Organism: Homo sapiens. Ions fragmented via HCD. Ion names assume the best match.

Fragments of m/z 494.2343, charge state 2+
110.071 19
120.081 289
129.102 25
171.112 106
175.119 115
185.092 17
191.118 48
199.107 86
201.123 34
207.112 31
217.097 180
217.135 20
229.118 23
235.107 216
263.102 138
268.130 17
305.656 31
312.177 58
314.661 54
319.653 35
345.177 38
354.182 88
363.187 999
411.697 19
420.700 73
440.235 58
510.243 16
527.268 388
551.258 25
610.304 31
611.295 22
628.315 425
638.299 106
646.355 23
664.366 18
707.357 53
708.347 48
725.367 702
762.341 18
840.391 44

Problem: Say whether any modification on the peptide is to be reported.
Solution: No.

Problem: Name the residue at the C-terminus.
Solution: R (arginine).

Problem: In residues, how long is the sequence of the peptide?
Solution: 8 residues.

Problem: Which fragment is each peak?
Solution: y1 175.119 | y2 312.177 | y3 440.235 | y4 527.268 | y5 628.315 | y5(2+) 314.661 | y6 725.367 | y6(2+) 363.187 | y7 840.391 | y7(2+) 420.700 | b2 263.102 | y4-NH3 510.243 | y5-H2O 610.304 | y5-H2O(2+) 305.656 | y6-H2O 707.357 | y6-NH3 708.347 | y6-H2O(2+) 354.182 | y7-H2O(2+) 411.697 | a2 235.107 | PT-CO internal 171.112 | PT internal 199.107 | PTSQH internal 551.258 | immonium H 110.071 | immonium F 120.081

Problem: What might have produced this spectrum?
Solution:
* FDPTSQHR [0.99]